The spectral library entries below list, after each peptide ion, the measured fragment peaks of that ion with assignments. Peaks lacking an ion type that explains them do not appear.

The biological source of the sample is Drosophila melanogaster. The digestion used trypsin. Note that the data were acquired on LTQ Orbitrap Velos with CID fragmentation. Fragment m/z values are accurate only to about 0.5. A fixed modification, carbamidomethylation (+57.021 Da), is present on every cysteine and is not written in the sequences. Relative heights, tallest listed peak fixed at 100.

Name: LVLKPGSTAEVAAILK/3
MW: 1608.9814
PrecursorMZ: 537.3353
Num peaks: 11
185.23 6 a2
213.20 4 b2
444.43 5 y4
498.75 14 b10++
551.47 3 b5
614.45 11 y6
699.49 100 y14++
743.48 11 y7
867.48 3 b9
996.55 2 b10
1156.58 4 y12
Assignment confidence: very high, 99%